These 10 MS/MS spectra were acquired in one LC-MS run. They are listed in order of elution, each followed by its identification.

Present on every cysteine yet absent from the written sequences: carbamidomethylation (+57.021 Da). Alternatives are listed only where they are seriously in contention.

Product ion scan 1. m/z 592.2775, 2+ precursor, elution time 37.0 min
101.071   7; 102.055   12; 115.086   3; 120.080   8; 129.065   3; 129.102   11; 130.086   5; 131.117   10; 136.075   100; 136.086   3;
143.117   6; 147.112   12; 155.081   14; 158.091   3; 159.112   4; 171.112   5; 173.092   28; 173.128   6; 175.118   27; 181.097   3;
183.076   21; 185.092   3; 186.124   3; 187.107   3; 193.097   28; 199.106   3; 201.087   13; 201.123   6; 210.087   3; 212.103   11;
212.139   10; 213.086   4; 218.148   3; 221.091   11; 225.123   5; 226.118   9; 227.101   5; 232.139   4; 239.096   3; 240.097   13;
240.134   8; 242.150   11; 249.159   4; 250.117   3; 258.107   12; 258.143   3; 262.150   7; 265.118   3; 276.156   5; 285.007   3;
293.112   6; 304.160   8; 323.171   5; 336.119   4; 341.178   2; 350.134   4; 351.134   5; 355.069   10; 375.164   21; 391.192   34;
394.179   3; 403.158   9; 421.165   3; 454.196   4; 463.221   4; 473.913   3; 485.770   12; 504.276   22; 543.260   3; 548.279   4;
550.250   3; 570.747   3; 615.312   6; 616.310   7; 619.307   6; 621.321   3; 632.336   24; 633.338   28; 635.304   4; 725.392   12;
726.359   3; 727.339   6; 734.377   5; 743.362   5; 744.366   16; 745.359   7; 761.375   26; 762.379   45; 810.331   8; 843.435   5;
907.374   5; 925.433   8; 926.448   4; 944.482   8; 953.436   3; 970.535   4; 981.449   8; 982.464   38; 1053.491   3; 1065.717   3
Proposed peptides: {"EAGYEQLSER isolated at M+2": "99%"}
PTMs: none
Calculated monoisotopic mass: 1180.5360 Da
Bonds covered: 8 of 9
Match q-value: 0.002
Order not shown by the fragments: E1-A2
Annotation: 175.118 = y1, 304.160 = y2, 391.192 = y3, 504.276 = y4, 632.336 = y5, 761.375 = y6, 981.449 = y8, 201.087 = b2, 258.107 = b3, 421.165 = b4, 158.091 = y1-NH3, 615.312 = y5-NH3, 743.362 = y6-H2O, 183.076 = b2-H2O, 240.097 = b3-H2O, 403.158 = b4-H2O, 102.055 = a1, 173.092 = a2, 129.065 = internal AG, 173.128 = internal LS-CO, 193.097 = internal GY-CO, 201.123 = internal LS, 221.091 = internal GY, 242.150 = internal QL, 265.118 = internal YE-CO, 293.112 = internal YE, 350.134 = internal GYE, 101.071 = immonium Q, 136.075 = immonium Y, 616.310 = y5-NH3 M+1, 633.338 = y5 M+1, 744.366 = y6-H2O M+1, 762.379 = y6 M+1

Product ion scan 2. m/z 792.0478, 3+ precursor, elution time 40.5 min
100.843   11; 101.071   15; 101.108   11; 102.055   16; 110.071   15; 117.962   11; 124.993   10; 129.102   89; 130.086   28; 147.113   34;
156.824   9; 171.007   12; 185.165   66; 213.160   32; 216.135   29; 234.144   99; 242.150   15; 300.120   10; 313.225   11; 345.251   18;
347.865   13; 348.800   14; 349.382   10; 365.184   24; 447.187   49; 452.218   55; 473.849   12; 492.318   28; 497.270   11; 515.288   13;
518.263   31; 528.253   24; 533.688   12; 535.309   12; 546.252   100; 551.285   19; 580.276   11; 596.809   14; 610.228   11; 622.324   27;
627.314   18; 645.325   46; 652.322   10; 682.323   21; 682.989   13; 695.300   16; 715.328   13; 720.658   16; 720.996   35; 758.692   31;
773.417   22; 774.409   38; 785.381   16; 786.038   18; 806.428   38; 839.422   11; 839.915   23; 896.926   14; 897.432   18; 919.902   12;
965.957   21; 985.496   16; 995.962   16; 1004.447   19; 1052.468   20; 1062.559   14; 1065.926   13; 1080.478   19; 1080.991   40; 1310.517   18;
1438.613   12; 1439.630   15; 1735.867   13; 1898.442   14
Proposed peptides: {"VIDDHDGTAQEEGAKGDVSTISK isolated at M+2": "90%"}
PTMs: none
Calculated monoisotopic mass: 2371.1139 Da
Bonds covered: 10 of 22
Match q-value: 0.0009
Order not shown by the fragments: V1-I2, D4-H5, G7-Q10, E11-A14, G16-V18, S19-I21
Annotation: 147.113 = y1, 234.144 = y2, 535.309 = y5, 806.428 = y8, 839.422 = y17²⁺, 896.926 = y18²⁺, 682.323 = y20³⁺, 1080.478 = y21²⁺, 720.658 = y21³⁺, 213.160 = b2, 580.276 = b5, 695.300 = b6, 1052.468 = b10, 1438.613 = b14, 129.102 = y1-H2O, 130.086 = y1-NH3, 216.135 = y2-H2O, 652.322 = y13-NH3²⁺, 1004.447 = b20-H2O²⁺, 185.165 = a2, 785.381 = p-H2O³⁺, 101.071 = immonium Q, 101.108 = immonium K, 102.055 = immonium E, 110.071 = immonium H, 720.996 = y21³⁺ M+1, 897.432 = y18²⁺ M+1

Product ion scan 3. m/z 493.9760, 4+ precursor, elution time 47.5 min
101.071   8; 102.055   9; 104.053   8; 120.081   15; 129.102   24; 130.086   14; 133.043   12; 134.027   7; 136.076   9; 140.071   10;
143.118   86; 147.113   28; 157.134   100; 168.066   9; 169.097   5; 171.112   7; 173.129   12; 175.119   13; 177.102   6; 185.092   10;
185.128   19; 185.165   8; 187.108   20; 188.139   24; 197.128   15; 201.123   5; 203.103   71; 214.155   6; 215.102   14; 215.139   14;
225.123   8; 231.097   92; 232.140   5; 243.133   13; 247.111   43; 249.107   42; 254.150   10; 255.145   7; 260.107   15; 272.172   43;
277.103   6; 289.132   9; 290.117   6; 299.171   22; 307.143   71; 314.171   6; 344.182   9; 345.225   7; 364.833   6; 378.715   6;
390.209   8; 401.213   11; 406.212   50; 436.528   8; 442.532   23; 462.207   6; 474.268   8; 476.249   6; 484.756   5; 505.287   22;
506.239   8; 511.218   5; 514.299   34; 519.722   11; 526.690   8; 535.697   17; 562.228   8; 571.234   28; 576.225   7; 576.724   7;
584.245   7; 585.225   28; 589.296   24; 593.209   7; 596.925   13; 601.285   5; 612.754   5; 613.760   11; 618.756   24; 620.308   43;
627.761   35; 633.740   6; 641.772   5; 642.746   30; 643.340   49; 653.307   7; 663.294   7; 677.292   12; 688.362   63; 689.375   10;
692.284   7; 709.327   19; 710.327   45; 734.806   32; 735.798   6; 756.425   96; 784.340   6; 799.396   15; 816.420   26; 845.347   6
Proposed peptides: {"AIVNAQCKDESVDVVCK + a calcium ion in place of two protons (+37.947 Da) (site open)": "90%"}
Annotation: 147.113 = y1, 307.143 = y2, 406.212 = y3, 620.308 = y5, 845.347 = y14²⁺, 596.925 = y15³⁺, 185.128 = b2, 519.722 = b9²⁺, 584.245 = b10²⁺, 627.761 = b11²⁺, 677.292 = b12²⁺, 734.806 = b13²⁺, 784.340 = b14²⁺, 129.102 = y1-H2O, 130.086 = y1-NH3, 289.132 = y2-H2O, 290.117 = y2-NH3, 618.756 = b11-H2O²⁺, 157.134 = a2, 314.171 = internal VDV, 101.071 = immonium Q, 102.055 = immonium E, 133.043 = immonium C(cam)

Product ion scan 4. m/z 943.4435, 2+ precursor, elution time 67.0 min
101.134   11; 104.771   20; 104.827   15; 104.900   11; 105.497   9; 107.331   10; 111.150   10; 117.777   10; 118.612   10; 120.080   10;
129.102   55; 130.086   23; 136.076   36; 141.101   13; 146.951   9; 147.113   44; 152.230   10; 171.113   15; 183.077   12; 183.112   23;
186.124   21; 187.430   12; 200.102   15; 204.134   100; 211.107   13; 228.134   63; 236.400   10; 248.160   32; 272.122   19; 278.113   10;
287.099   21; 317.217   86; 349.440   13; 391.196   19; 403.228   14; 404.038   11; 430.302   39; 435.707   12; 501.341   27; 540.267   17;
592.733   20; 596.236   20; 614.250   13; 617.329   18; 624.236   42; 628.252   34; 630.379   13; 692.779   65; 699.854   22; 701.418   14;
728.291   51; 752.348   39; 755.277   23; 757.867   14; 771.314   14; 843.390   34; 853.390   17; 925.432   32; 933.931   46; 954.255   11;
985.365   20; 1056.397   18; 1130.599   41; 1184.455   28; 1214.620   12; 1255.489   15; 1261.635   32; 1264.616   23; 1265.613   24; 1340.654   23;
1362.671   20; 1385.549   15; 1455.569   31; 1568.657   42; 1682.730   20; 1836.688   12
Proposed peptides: {"AQGDDHMTEAQAEALLGK isolated at M+1": "99%"}
PTMs: none
Calculated monoisotopic mass: 1883.8683 Da
Bonds covered: 13 of 17
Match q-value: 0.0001
Order not shown by the fragments: A1-Q2, G3-D5, T8-E9
Annotation: 147.113 = y1, 204.134 = y2, 317.217 = y3, 430.302 = y4, 501.341 = y5, 630.379 = y6, 701.418 = y7, 1130.599 = y11, 1261.635 = y12, 699.854 = y13²⁺, 843.390 = y16²⁺, 200.102 = b2, 624.236 = b6, 755.277 = b7, 985.365 = b9, 1056.397 = b10, 1184.455 = b11, 592.733 = b11²⁺, 1255.489 = b12, 628.252 = b12²⁺, 692.779 = b13²⁺, 1455.569 = b14, 728.291 = b14²⁺, 1568.657 = b15, 129.102 = y1-H2O, 130.086 = y1-NH3, 186.124 = y2-H2O, 183.077 = b2-NH3, 596.236 = a6, 933.931 = p-H2O²⁺, 171.113 = internal LG, 272.122 = internal AEA

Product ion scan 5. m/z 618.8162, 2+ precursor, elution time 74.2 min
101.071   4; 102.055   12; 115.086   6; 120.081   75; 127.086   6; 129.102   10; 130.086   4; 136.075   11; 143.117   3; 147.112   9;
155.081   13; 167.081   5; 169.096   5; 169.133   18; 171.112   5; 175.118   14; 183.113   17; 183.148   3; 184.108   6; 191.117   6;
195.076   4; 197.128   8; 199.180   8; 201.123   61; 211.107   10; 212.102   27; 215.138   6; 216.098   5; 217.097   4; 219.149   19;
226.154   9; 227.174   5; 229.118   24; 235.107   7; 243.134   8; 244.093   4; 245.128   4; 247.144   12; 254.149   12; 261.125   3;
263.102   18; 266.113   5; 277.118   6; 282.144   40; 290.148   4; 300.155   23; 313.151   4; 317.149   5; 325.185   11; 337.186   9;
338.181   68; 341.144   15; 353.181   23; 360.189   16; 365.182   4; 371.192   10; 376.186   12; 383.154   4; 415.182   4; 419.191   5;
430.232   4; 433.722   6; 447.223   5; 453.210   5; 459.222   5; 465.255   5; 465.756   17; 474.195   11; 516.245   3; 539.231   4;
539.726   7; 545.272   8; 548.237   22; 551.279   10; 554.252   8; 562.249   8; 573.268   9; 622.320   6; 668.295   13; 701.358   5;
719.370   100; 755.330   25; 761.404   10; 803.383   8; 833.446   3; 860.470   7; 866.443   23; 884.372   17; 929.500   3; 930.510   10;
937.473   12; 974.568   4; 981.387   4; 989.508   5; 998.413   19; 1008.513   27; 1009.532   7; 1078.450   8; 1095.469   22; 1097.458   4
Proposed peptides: {"EVAAFPASW[+31.9898]VK": "85%", "something unlisted": "15%"}
PTMs: dioxidation on W9
Calculated monoisotopic mass: 1235.6186 Da
Precursor mass error: -0.6 ppm
Bonds covered: 7 of 10
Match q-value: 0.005
Order not shown by the fragments: E1-V2, S8-V10
Annotation: 147.112 = y1, 551.279 = y4, 622.320 = y5, 719.370 = y6, 360.189 = y6²⁺, 866.443 = y7, 433.722 = y7²⁺, 937.473 = y8, 1008.513 = y9, 229.118 = b2, 300.155 = b3, 371.192 = b4, 129.102 = y1-H2O, 130.086 = y1-NH3, 447.223 = y3-NH3, 701.358 = y6-H2O, 211.107 = b2-H2O, 282.144 = b3-H2O, 353.181 = b4-H2O, 102.055 = a1, 201.123 = a2, 143.117 = internal VA-CO, 169.096 = internal PA, 171.112 = internal VA, 245.128 = internal FP, 290.148 = internal AAF, 474.195 = internal PASW[+31.9898], 573.268 = internal PASW[+31.9898]V, 120.081 = immonium F

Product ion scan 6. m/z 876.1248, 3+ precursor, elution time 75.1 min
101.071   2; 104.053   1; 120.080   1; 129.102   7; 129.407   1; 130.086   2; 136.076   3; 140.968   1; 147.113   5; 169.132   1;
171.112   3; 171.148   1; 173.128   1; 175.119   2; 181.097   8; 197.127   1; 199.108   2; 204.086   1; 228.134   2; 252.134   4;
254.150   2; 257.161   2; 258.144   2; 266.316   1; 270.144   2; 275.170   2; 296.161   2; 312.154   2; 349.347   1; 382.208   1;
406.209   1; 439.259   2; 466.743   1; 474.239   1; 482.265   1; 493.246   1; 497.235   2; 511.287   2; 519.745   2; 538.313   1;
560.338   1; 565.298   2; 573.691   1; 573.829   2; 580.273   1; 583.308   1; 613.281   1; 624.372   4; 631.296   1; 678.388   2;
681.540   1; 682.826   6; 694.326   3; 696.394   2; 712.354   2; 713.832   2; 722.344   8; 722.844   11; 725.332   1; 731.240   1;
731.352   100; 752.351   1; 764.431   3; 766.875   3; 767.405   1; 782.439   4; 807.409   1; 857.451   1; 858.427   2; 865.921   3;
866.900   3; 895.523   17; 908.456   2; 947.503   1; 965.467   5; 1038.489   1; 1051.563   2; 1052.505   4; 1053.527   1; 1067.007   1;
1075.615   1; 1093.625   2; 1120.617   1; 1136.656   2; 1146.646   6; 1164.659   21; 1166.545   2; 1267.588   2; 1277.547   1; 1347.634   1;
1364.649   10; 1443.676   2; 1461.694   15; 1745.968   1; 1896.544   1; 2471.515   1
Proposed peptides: {"KAPVDIGTLPTAPPTNSGTLNSSMQK isolated at M+1": "99%"}
PTMs: none
Calculated monoisotopic mass: 2624.3480 Da
Bonds covered: 19 of 25
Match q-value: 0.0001
Order not shown by the fragments: K1-D5, G7-T8, P10-T11
Annotation: 147.113 = y1, 275.170 = y2, 406.209 = y3, 493.246 = y4, 580.273 = y5, 694.326 = y6, 807.409 = y7, 908.456 = y8, 965.467 = y9, 1052.505 = y10, 1166.545 = y11, 1267.588 = y12, 1364.649 = y13, 682.826 = y13²⁺, 1461.694 = y14, 731.352 = y14²⁺, 766.875 = y15²⁺, 865.921 = y17²⁺, 511.287 = b5, 624.372 = b6, 782.439 = b8, 895.523 = b9, 1093.625 = b11, 1164.659 = b12, 129.102 = y1-H2O, 130.086 = y1-NH3, 257.161 = y2-H2O, 258.144 = y2-NH3, 474.239 = y9-H2O²⁺, 1347.634 = y13-NH3, 1443.676 = y14-H2O, 722.344 = y14-H2O²⁺, 722.844 = y14-NH3²⁺, 764.431 = b8-H2O, 439.259 = b9-H2O²⁺, 1075.615 = b11-H2O, 538.313 = b11-H2O²⁺, 1146.646 = b12-H2O, 573.829 = b12-H2O²⁺, 169.132 = internal PV-CO, 171.112 = internal IG, 181.097 = internal PT-H2O, 197.127 = internal PV, 199.108 = internal PT, 228.134 = internal LN, 252.134 = internal PTA-H2O, 270.144 = internal PTA, 296.161 = internal PPT, 312.154 = internal PVD, 497.235 = internal PPTNS, 565.298 = internal PTAPPT, 583.308 = internal PVDIGT, 101.071 = immonium Q, 104.053 = immonium M

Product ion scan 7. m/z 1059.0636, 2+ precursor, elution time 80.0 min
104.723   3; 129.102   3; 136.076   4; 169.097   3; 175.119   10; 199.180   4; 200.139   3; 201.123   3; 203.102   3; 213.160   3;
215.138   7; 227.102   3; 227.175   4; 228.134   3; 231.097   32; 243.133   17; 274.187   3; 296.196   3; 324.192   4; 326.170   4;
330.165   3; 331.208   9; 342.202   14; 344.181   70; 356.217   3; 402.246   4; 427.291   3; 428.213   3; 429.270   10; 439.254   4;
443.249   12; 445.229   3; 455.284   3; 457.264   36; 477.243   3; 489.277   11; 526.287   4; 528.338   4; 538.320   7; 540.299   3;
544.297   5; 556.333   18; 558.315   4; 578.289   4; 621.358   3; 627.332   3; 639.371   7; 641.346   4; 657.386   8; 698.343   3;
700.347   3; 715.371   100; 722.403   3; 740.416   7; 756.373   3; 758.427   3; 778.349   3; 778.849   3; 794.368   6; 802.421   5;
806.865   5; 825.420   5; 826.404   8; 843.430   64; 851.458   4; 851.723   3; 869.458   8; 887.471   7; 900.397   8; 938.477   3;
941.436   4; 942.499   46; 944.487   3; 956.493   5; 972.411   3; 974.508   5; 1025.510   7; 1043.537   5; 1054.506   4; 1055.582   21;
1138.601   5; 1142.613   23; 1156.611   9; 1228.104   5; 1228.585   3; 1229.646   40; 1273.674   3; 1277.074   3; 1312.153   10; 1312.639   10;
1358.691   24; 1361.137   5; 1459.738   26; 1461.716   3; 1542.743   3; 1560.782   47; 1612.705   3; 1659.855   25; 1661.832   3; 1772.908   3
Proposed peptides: {"TELIVTTESSLVQPESAGVR isolated at M+1": "99%"}
PTMs: none
Calculated monoisotopic mass: 2115.1059 Da
Bonds covered: 17 of 19
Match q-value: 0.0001
Order not shown by the fragments: T1-E2, P14-E15
Annotation: 175.119 = y1, 274.187 = y2, 331.208 = y3, 402.246 = y4, 489.277 = y5, 715.371 = y7, 843.430 = y8, 942.499 = y9, 1055.582 = y10, 1142.613 = y11, 1229.646 = y12, 1358.691 = y13, 1459.738 = y14, 1560.782 = y15, 1659.855 = y16, 231.097 = b2, 344.181 = b3, 457.264 = b4, 556.333 = b5, 657.386 = b6, 758.427 = b7, 887.471 = b8, 974.508 = b9, 1273.674 = b12, 698.343 = y7-NH3, 825.420 = y8-H2O, 826.404 = y8-NH3, 326.170 = b3-H2O, 439.254 = b4-H2O, 538.320 = b5-H2O, 639.371 = b6-H2O, 740.416 = b7-H2O, 869.458 = b8-H2O, 956.493 = b9-H2O, 1156.611 = b11-H2O, 203.102 = a2, 429.270 = a4, 528.338 = a5, 199.180 = internal LI-CO, 200.139 = internal VQ-CO, 201.123 = internal VT, 213.160 = internal IV, 215.138 = internal EL-CO, 227.102 = internal PE, 227.175 = internal LI, 228.134 = internal VQ, 243.133 = internal EL, 356.217 = internal ELI, 427.291 = internal LIVT, 455.284 = internal ELIV

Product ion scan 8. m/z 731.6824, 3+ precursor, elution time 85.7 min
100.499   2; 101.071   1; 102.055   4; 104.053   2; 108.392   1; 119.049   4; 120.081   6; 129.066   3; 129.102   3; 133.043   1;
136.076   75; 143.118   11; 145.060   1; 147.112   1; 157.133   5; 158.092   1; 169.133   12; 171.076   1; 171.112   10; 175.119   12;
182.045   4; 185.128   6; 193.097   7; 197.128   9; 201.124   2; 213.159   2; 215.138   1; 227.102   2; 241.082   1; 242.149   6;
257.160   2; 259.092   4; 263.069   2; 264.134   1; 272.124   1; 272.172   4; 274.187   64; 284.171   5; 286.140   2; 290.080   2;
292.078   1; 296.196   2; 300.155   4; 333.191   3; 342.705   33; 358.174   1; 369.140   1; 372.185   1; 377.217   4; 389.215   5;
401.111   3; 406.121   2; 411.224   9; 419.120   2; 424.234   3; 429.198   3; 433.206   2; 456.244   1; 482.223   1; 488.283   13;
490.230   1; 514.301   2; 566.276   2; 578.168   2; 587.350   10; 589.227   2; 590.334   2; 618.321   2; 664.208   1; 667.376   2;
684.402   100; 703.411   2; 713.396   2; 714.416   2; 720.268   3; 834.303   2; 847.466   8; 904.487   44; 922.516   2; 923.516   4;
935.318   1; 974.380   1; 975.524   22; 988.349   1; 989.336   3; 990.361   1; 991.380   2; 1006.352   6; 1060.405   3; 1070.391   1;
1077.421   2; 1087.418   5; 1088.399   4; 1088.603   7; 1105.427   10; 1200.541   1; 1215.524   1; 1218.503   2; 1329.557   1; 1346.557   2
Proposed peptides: {"GLEECMNN[+0.9840]GVLAGYPVVDVR": "85%", "GLEECMN[+0.9840]NGVLAGYPVVDVR": "10%"}
The site of the modification is ambiguous.
PTMs: deamidation on N8
Calculated monoisotopic mass: 2192.0242 Da
Precursor mass error: +0.5 ppm
Bonds covered: 17 of 19
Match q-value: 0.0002
Order not shown by the fragments: G1-L2, N8-G9
Annotation (best match): 175.119 = y1, 274.187 = y2, 389.215 = y3, 488.283 = y4, 587.350 = y5, 684.402 = y6, 342.705 = y6²⁺, 847.466 = y7, 424.234 = y7²⁺, 904.487 = y8, 975.524 = y9, 1088.603 = y10, 171.112 = b2, 300.155 = b3, 429.198 = b4, 589.227 = b5, 720.268 = b6, 834.303 = b7, 1006.352 = b9, 1105.427 = b10, 1218.503 = b11, 1346.557 = b13, 158.092 = y1-NH3, 257.160 = y2-NH3, 372.185 = y3-NH3, 667.376 = y6-NH3, 988.349 = b9-H2O, 989.336 = b9-NH3, 1087.418 = b10-H2O, 1088.399 = b10-NH3, 143.118 = a2, 101.071 = internal AG-CO, 129.066 = internal AG, 157.133 = internal LA-CO, 169.133 = internal PV-CO, 185.128 = internal LA, 197.128 = internal PV, 213.159 = internal VL, 241.082 = internal EE-H2O, 242.149 = internal LAG, 259.092 = internal EE, 272.124 = internal N[+0.9840]GV, 290.080 = internal EC, 292.078 = internal CM, 296.196 = internal PVV, 401.111 = internal EEC-H2O, 406.121 = internal CMN, 411.224 = internal PVVD, 419.120 = internal EEC, 102.055 = immonium E, 104.053 = immonium M, 133.043 = immonium C(cam), 136.076 = immonium Y

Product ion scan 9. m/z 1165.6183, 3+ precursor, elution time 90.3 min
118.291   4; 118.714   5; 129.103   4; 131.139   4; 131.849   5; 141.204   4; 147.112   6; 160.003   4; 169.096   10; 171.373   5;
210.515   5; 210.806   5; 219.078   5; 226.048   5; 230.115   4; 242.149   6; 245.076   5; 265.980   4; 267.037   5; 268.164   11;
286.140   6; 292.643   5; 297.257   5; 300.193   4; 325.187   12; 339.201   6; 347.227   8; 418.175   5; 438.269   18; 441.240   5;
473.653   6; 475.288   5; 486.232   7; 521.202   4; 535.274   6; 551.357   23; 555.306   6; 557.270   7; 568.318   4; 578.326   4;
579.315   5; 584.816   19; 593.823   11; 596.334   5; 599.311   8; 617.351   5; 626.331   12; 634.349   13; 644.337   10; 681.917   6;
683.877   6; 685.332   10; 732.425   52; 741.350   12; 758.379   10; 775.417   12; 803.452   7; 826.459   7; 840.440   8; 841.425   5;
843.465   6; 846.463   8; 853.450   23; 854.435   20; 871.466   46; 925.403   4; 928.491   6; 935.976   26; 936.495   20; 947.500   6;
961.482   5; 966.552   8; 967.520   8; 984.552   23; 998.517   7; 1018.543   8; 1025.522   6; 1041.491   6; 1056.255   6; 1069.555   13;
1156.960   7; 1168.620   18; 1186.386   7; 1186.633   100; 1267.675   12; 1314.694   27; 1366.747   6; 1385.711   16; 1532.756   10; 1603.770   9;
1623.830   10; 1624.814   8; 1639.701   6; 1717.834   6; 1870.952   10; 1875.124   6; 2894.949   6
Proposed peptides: {"LQAQSALQSAAVVVEGAPAVAM[+15.9949]AGAPAATASAAAQSIK isolated at M+1": "99%"}
PTMs: oxidation on M22
Calculated monoisotopic mass: 3492.8246 Da
Bonds covered: 23 of 37
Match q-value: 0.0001
Order not shown by the fragments: L1-Q2, A3-Q4, S5-A6, L7-Q8, S9-A10, E15-A17, P18-V20, G24-A25, P26-A27, S31-A32, S36-I37
Annotation: 147.112 = y1, 347.227 = y3, 475.288 = y4, 617.351 = y6, 775.417 = y8, 846.463 = y9, 947.500 = y10, 1018.543 = y11, 1186.633 = y13, 593.823 = y13²⁺, 1314.694 = y15, 1385.711 = y16, 1532.756 = y17, 1603.770 = y18, 1870.952 = y21, 935.976 = y21²⁺, 242.149 = b2, 441.240 = b4, 599.311 = b6, 840.440 = b8, 998.517 = b10, 1069.555 = b11, 1168.620 = b12, 1267.675 = b13, 1366.747 = b14, 1623.830 = b17, 129.103 = y1-H2O, 584.816 = y13-H2O²⁺, 758.379 = y17-NH3²⁺, 268.164 = internal PAV, 286.140 = internal VEG, 339.201 = internal APAV, 486.232 = internal PAVAM[+15.9949], 557.270 = internal PAVAM[+15.9949]A

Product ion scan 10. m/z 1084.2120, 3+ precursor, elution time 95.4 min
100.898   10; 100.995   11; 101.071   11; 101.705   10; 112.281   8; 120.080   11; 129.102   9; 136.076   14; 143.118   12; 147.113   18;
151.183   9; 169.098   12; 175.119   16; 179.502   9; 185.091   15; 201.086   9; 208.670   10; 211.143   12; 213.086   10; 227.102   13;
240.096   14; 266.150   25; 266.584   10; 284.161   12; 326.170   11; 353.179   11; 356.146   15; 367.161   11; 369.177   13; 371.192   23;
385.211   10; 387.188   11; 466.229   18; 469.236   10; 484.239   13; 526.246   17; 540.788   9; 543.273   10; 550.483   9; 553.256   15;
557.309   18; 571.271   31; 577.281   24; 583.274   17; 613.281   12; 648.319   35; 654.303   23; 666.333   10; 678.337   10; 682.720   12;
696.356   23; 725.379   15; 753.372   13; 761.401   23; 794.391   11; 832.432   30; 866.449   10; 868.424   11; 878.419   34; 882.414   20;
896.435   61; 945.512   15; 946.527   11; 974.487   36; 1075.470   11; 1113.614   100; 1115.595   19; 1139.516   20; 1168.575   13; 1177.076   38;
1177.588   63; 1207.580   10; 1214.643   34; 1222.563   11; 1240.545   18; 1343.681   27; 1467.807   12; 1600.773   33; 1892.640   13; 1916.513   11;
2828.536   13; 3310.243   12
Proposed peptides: {"AEPSVSPDIPEELGQVEQETPALALATAEEK isolated at M+2": "90%"}
PTMs: none
Calculated monoisotopic mass: 3247.5984 Da
Bonds covered: 11 of 30
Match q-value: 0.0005
Order not shown by the fragments: A1-E2, P3-V5, P7-I9, P10-T20, P21-A22, T27-E30
Annotation: 147.113 = y1, 577.281 = y5, 648.319 = y6, 761.401 = y7, 832.432 = y8, 945.512 = y9, 1113.614 = y11, 557.309 = y11²⁺, 1177.076 = y22²⁺, 201.086 = b2, 484.239 = b5, 571.271 = b6, 896.435 = b9, 129.102 = y1-H2O, 387.188 = y3-H2O, 1168.575 = y22-NH3²⁺, 367.161 = b4-H2O, 466.229 = b5-H2O, 553.256 = b6-H2O, 878.419 = b9-H2O, 543.273 = a6, 266.150 = internal PSV-H2O, 284.161 = internal PSV, 326.170 = internal PDI, 356.146 = internal PEE, 371.192 = internal PSVS, 526.246 = internal PEELG, 583.274 = internal PSVSPD, 654.303 = internal PEELGQ, 101.071 = immonium Q

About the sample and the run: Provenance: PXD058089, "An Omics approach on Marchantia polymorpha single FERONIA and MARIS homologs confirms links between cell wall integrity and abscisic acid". Sample species: Marchantia polymorpha. The sample: run type: fraction series; material: thallus with rhizoids; pooled conditions: Tak-1, Tak-2, Mpfer-1, Mpmri-1; extract: strong cation exchange fractionation; fraction: SCX fraction 5. Protein cleavage by trypsin. Setup: Q Exactive Plus, HCD.